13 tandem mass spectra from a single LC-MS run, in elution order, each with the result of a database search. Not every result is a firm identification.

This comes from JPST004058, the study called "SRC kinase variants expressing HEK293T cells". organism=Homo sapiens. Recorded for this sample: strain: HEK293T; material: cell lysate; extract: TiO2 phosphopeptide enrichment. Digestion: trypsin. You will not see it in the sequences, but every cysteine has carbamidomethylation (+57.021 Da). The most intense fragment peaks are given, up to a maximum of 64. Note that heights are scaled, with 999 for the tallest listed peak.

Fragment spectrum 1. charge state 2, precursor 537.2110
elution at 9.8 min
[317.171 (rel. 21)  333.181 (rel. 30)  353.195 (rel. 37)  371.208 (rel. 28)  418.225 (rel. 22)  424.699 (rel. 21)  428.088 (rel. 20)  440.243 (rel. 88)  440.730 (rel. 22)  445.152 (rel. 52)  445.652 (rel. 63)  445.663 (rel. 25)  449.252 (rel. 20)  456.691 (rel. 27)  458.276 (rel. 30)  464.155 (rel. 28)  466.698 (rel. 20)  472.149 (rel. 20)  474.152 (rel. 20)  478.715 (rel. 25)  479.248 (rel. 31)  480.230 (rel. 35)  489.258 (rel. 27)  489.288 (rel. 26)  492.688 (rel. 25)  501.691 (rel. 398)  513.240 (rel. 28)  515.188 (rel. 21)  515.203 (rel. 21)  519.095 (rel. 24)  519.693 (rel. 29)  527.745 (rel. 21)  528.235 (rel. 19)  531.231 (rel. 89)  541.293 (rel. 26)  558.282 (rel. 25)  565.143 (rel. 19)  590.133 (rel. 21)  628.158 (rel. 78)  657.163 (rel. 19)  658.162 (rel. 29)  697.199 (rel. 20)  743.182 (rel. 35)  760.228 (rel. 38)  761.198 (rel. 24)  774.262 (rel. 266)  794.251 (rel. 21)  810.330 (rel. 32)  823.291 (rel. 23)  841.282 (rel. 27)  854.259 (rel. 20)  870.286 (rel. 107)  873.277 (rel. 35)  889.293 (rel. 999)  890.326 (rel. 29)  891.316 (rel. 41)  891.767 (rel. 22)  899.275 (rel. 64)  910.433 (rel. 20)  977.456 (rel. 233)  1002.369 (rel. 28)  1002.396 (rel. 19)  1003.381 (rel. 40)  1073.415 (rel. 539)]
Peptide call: ALDY[Phospho]CHSK, very strong
Molecular formula: C42H65N12O17PS | Intensity explained: 61% | Bonds covered: 6 of 7 | Neutral mass: 1072.407 Da | Stretches of unproven order: H6-S7
Assignments: y3 at 371.21, y4 at 531.23, y5 at 774.26, y6 at 889.29, y6^2 at 445.15, y7 at 1002.37, y7^2 at 501.69, b7^2 at 464.16, y3-H2O at 353.20, y7-H2O^2 at 492.69, precursor at 1073.42, internal-LDY[Phospho] at 472.15, internal-DY[Phospho]C at 519.10, internal-Y[Phospho]CHS at 628.16

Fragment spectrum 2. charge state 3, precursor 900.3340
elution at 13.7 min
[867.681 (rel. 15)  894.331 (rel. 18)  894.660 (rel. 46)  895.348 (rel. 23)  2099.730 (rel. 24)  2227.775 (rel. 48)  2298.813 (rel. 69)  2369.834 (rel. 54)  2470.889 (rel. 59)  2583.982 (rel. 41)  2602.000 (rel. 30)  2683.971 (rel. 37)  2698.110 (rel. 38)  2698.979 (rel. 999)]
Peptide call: NNTAAETEDDES[Phospho]DGEDRGGGTS[Phospho]GVR, very weak; or NNT[Phospho]AAETEDDESDGEDRGGGTS[Phospho]GVR, very weak; or NNTAAET[Phospho]EDDESDGEDRGGGTS[Phospho]GVR, very weak; or NNTAAETEDDESDGEDRGGGT[Phospho]S[Phospho]GVR, very weak
The site of the modification is ambiguous.
Neutral mass: 2697.980 Da
Assignments under the best match: y20 at 2227.78, y21 at 2298.81, y22 at 2369.83, y23 at 2470.89, precursor-H3PO4^3 at 867.68, precursor-H2O^3 at 894.33, precursor-NH3^3 at 894.66, precursor at 2698.98

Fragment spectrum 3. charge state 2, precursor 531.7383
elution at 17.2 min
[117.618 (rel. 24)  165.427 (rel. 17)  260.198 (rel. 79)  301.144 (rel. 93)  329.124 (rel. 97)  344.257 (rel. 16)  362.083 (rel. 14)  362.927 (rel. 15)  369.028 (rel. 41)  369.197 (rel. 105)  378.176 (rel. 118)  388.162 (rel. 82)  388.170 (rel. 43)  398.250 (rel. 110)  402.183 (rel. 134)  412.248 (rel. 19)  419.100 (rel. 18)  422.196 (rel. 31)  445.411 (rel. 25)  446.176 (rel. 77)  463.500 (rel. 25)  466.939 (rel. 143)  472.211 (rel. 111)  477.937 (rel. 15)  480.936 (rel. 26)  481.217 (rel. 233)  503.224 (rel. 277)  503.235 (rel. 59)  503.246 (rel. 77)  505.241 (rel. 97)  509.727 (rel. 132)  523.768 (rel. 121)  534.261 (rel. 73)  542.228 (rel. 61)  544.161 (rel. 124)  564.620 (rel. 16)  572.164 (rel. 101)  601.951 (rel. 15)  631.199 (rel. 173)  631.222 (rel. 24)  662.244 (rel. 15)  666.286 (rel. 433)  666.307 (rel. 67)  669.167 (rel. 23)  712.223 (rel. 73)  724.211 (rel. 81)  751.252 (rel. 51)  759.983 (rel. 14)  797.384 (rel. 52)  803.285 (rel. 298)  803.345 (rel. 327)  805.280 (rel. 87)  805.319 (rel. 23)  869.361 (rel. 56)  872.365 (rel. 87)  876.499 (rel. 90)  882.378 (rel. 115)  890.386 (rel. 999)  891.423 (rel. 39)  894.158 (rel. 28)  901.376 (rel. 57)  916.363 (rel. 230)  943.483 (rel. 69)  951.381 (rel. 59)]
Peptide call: TASHYY[Phospho]IK, strong; or TASHY[Phospho]YIK, very weak
The site of the modification is ambiguous.
Molecular formula: C46H68N11O16P | Intensity explained: 57% | Bonds covered: 7 of 7 | Neutral mass: 1061.462 Da | Stretches of unproven order: none
Assignments under the best match: y2 at 260.20, y3 at 503.22, y4 at 666.29, y5 at 803.35, y5^2 at 402.18, y6 at 890.39, y7^2 at 481.22, b6 at 803.29, b7 at 916.36, y6-H2O at 872.37, y7-H2O^2 at 472.21, b5-H2O at 542.23, internal-SHY at 388.16, internal-HYY[Phospho] at 544.16, internal-SHYY[Phospho] at 631.20

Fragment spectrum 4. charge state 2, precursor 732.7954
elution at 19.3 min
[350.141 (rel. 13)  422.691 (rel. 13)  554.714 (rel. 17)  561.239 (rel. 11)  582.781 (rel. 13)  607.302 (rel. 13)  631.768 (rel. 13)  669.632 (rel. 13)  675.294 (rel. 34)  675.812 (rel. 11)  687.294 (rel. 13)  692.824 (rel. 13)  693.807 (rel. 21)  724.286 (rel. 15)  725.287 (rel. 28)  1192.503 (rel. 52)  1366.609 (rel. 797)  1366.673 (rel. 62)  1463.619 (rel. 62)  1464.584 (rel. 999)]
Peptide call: SDFCDREQS[Phospho]LK, weak
Neutral mass: 1463.576 Da
Assignments: y9^2 at 631.77, b3 at 350.14, y9-H3PO4^2 at 582.78, precursor-NH3^2 at 724.29, precursor at 1464.58

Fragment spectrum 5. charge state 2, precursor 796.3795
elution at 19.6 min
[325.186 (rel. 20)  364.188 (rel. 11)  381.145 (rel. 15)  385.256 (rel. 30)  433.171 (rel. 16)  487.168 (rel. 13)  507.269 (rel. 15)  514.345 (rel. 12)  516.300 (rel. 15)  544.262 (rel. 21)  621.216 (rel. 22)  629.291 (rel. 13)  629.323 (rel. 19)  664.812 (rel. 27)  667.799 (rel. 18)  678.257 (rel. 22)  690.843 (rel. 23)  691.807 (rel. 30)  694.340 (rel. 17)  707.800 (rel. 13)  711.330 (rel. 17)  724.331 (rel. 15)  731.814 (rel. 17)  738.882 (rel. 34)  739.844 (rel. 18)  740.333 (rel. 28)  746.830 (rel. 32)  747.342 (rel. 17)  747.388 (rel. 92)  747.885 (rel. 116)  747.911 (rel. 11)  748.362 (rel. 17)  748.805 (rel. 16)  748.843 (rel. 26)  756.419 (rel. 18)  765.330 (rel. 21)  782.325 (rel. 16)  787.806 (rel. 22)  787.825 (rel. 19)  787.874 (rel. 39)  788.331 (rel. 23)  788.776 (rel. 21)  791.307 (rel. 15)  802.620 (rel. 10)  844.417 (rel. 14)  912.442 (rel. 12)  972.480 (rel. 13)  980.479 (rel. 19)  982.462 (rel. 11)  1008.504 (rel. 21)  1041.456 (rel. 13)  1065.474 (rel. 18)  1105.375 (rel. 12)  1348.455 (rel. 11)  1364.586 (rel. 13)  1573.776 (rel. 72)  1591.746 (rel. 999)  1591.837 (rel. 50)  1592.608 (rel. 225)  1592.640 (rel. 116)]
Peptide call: LPNS[Phospho]KQSQDEPLR, strong
Molecular formula: C63H107N20O26P | Intensity explained: 53% | Bonds covered: 6 of 12 | Neutral mass: 1590.744 Da | Stretches of unproven order: P2-N3, S4-K5, S7-Q8, D9-E10, P11-R13
Assignments: y3 at 385.26, y5 at 629.32, y7 at 844.42, y8 at 972.48, y12^2 at 739.84, b3 at 325.19, y11-NH3 at 1364.59, y12-H3PO4^2 at 690.84, b9-H3PO4 at 980.48, precursor-H3PO4^2 at 747.39, precursor-NH3^2 at 787.87, precursor at 1591.75, precursor-H3PO4^2 iso1 at 747.89

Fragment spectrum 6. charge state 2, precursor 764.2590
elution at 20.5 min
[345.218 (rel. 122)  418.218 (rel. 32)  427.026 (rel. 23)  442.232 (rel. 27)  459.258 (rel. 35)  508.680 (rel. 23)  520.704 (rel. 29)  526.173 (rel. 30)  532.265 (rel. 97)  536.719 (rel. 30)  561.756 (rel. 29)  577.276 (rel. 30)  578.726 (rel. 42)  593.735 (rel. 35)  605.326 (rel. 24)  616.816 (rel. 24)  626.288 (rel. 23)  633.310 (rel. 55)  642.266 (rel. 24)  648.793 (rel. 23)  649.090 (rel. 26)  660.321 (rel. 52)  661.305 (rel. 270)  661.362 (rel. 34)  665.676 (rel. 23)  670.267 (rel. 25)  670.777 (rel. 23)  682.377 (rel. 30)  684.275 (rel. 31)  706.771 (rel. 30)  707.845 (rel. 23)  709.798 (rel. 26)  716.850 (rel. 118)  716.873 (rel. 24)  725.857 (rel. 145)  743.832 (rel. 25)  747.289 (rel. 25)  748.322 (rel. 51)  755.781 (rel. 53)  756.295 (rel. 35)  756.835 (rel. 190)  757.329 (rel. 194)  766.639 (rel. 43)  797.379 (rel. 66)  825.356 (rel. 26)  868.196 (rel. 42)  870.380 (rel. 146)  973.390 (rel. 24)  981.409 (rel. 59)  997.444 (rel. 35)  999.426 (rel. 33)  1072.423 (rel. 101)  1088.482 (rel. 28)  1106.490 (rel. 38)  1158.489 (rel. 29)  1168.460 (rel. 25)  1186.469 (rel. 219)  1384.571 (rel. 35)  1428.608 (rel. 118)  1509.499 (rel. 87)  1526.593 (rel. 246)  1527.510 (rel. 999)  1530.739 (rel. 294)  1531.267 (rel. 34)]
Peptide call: [Acetyl]-SY[Phospho]DY[Phospho]HQNWGR, moderate; or [Acetyl]-S[Phospho]YDY[Phospho]HQNWGR, very weak
The site of the modification is ambiguous.
Neutral mass: 1526.503 Da
Assignments under the best match: y3 at 418.22, y4 at 532.27, y5 at 660.32, y6 at 797.38, y7^2 at 520.70, b5 at 868.20, precursor at 1527.51

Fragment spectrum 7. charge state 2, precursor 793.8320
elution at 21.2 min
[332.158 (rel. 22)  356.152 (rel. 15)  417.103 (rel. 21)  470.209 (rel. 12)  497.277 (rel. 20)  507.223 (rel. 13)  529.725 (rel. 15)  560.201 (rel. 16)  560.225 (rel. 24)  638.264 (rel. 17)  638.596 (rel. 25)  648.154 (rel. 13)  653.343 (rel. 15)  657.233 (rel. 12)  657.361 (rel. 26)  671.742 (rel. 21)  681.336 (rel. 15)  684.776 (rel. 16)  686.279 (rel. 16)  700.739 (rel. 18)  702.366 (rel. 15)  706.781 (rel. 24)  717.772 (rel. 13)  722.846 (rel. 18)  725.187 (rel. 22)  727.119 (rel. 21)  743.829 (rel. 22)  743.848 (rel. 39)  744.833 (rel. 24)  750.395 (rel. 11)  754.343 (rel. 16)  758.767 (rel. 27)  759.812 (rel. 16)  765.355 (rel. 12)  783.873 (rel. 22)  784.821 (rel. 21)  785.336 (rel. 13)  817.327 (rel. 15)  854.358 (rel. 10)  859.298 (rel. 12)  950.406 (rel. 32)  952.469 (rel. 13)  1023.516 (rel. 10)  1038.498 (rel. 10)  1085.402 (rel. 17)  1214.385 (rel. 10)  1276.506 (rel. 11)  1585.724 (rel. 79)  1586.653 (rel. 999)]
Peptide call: LLY[Phospho]TDRY[Phospho]PEEK, strong
Molecular formula: C65H101N15O27P2 | Intensity explained: 58% | Bonds covered: 3 of 10 | Neutral mass: 1585.649 Da | Stretches of unproven order: L1-Y3, T4-D5, R6-Y7, P8-K11
Assignments: b3 at 470.21, b5 at 686.28, b7 at 1085.40, y9-H2O^2 at 671.74, precursor-H3PO4^2 at 744.83, precursor-H2O^2 at 784.82, precursor at 1586.65

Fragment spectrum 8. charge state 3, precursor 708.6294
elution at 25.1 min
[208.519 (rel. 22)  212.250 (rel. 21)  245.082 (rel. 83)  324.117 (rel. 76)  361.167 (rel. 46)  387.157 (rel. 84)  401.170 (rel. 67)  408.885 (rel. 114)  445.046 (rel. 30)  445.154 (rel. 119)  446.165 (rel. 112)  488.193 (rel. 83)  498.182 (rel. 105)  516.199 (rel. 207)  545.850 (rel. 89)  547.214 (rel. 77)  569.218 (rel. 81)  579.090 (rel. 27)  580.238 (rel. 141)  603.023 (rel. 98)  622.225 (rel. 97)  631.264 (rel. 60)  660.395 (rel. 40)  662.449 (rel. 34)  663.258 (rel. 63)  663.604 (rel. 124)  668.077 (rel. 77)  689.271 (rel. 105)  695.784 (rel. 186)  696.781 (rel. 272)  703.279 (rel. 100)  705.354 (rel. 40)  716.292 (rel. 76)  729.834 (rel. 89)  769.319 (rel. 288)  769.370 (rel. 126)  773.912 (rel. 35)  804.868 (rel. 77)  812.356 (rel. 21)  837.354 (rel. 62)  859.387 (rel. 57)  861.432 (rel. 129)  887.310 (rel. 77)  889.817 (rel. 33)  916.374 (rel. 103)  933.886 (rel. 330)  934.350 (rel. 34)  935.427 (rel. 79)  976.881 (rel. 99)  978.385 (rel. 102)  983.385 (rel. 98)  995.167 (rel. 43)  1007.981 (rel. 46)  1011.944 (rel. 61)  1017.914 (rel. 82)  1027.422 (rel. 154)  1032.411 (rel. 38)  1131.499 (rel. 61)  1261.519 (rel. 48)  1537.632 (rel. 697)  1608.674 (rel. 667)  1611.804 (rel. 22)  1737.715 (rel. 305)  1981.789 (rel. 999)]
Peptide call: AADEEAFEDNSEEY[Phospho]IRR, very strong
Molecular formula: C85H127N24O38P | Intensity explained: 55% | Bonds covered: 8 of 16 | Neutral mass: 2122.866 Da | Stretches of unproven order: N10-R17
Assignments: y9 at 1261.52, y9^2 at 631.26, y10^2 at 695.78, y11 at 1537.63, y11^2 at 769.32, y12 at 1608.67, y13 at 1737.72, y14^2 at 933.89, y15 at 1981.79, b4 at 387.16, b5 at 516.20, b9 at 978.39, y16-H2O^2 at 1017.91, b5-H2O at 498.18, b6-H2O at 569.22, b7-H2O at 716.29, internal-ADEE at 445.15

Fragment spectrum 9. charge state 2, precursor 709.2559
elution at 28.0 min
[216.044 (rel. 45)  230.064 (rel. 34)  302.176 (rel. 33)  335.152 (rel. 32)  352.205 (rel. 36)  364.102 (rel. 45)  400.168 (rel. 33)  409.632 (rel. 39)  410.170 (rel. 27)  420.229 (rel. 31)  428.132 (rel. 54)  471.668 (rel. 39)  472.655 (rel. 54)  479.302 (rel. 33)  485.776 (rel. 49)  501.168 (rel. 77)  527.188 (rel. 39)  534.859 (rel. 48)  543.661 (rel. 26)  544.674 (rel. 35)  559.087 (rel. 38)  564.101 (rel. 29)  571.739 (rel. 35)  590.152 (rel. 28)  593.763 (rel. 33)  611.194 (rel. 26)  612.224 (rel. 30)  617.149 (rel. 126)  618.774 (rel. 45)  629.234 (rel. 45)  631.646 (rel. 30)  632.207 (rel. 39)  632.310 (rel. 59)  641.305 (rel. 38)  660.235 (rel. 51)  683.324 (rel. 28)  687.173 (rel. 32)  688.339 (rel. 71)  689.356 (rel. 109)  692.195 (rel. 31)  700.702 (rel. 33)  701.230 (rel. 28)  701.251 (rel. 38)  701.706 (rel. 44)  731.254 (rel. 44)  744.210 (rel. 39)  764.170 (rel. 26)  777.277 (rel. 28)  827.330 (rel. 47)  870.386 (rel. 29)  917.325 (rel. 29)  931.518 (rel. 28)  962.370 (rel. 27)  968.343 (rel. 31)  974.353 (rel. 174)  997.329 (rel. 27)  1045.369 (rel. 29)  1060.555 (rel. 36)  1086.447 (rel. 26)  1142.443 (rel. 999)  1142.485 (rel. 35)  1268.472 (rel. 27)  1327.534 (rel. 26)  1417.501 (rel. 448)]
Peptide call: CDPAGY[Phospho]YCGFK, moderate; or CDPAGYY[Phospho]CGFK, very weak
The site of the modification is ambiguous.
Neutral mass: 1416.497 Da
Assignments under the best match: y6 at 917.33, y7 at 974.35, y8 at 1045.37, y9 at 1142.44, y10^2 at 629.23, b5 at 501.17, b6 at 744.21, precursor at 1417.50, internal-PAGY[Phospho]Y at 632.21, imm Y(ph) at 216.04

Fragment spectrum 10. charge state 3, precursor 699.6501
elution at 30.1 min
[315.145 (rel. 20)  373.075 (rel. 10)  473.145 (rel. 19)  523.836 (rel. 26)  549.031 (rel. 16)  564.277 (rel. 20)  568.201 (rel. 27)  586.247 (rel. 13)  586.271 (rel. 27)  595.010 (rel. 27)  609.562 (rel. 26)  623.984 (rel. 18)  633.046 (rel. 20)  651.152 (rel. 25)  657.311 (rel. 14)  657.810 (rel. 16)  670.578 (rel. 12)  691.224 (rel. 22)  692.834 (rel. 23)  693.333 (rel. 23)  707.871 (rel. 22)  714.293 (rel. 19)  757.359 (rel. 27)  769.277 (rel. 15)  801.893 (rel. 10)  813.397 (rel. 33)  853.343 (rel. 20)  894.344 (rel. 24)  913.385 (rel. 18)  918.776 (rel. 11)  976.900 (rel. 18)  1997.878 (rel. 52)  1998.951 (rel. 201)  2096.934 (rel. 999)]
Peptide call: VY[Phospho]ELQASRVSS[Phospho]DVIDQK, very weak; or VY[Phospho]ELQAS[Phospho]RVSSDVIDQK, very weak; or VY[Phospho]ELQASRVS[Phospho]SDVIDQK, very weak
The site of the modification is ambiguous.
Neutral mass: 2095.928 Da
Assignments under the best match: y11^2 at 657.31, y12^2 at 692.83, y14^2 at 813.40, y16 at 1997.88, y13-H3PO4^2 at 707.87, b7-H2O at 853.34, precursor at 2096.93, y11^2 iso1 at 657.81, y12^2 iso1 at 693.33

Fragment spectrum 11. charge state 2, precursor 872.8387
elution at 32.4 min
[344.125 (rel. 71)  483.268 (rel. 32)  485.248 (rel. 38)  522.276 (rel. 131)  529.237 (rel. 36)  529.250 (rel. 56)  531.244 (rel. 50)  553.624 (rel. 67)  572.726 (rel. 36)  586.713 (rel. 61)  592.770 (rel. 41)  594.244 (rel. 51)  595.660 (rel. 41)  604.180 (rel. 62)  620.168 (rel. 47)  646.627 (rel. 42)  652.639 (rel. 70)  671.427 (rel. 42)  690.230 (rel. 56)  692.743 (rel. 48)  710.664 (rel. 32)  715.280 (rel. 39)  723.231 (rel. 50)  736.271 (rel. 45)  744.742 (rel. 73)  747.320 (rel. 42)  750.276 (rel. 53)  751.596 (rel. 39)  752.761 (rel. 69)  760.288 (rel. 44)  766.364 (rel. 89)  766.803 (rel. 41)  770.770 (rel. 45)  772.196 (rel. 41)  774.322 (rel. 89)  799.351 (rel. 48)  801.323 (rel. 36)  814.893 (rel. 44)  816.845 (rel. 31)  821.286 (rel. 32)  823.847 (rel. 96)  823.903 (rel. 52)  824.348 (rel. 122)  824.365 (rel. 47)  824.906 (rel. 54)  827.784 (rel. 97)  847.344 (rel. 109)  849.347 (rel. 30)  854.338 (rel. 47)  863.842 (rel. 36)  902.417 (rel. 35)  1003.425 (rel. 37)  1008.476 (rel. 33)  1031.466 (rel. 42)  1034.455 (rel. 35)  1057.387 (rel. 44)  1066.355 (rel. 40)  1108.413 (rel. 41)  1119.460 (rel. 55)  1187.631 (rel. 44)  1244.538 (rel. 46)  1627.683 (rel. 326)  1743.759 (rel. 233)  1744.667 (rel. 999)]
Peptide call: VQMTS[Phospho]PSSTGS[Phospho]PMFK, moderate; or VQMTS[Phospho]PSST[Phospho]GSPMFK, very weak
The site of the modification is ambiguous.
Neutral mass: 1743.663 Da
Assignments under the best match: y4 at 522.28, y7 at 847.34, y11-H3PO4^2 at 594.24, y13-H2O^2 at 750.28, y14-H3PO4^2 at 774.32, b5-H3PO4 at 529.25, precursor-H3PO4^2 at 823.85, precursor-H2O^2 at 863.84, precursor at 1744.67, precursor-H3PO4^2 iso1 at 824.35

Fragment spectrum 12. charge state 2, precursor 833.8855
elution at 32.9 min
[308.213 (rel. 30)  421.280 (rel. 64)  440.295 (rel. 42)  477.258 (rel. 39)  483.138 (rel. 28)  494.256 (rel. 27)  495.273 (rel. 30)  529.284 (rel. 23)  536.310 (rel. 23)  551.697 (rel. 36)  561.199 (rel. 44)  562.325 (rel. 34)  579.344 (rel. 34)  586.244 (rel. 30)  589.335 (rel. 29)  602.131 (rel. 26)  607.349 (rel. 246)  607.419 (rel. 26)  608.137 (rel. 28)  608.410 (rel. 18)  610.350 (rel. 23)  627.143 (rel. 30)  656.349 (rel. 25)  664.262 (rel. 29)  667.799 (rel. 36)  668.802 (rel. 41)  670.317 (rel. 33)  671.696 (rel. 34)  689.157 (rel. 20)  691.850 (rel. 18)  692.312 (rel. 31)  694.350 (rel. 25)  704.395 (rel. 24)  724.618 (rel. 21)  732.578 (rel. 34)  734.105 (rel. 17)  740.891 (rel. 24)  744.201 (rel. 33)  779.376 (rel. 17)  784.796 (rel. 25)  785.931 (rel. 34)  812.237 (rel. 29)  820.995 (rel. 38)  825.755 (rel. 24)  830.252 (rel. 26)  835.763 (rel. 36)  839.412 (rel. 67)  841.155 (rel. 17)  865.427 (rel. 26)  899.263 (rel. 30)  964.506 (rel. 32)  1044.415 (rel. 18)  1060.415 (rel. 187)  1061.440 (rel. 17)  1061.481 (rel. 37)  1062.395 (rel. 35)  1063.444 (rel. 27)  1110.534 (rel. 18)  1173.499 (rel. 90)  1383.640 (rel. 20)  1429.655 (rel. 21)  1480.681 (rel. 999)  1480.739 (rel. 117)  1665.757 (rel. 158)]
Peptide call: DAPPLLPSDTGQGY[Phospho]R, moderate; or DAPPLLPSDT[Phospho]GQGYR, very weak; or DAPPLLPS[Phospho]DTGQGYR, very weak
The site of the modification is ambiguous.
Neutral mass: 1665.756 Da
Assignments under the best match: y9 at 1060.42, y10 at 1173.50, y12 at 1383.64, y12^2 at 692.31, y13 at 1480.68, b5 at 494.26, b6 at 607.35, b7 at 704.40, b6-H2O at 589.34, internal-PPLL at 421.28, internal-PSDTGQ at 586.24

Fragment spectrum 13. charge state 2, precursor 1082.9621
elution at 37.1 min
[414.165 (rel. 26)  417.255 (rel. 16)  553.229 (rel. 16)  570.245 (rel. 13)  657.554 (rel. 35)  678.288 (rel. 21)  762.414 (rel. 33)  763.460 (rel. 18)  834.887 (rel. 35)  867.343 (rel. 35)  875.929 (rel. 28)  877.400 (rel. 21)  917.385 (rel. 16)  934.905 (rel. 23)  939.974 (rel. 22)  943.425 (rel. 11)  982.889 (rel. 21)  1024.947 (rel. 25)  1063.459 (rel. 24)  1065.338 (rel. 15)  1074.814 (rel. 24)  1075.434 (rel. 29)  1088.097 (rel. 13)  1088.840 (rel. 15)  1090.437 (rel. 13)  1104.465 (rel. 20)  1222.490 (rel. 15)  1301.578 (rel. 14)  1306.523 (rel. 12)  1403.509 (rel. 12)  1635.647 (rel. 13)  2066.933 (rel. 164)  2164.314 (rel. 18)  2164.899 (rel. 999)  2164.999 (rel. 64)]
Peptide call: TVDS[Phospho]QGPTPVCT[Phospho]PTFLER, very weak; or TVDSQGPT[Phospho]PVCT[Phospho]PTFLER, very weak; or T[Phospho]VDSQGPTPVCT[Phospho]PTFLER, very weak
The site of the modification is ambiguous.
Neutral mass: 2163.910 Da
Assignments under the best match: y6 at 762.41, y7 at 943.43, y16^2 at 982.89, b11 at 1222.49, b12 at 1403.51, b6-H3PO4 at 570.25, precursor at 2164.90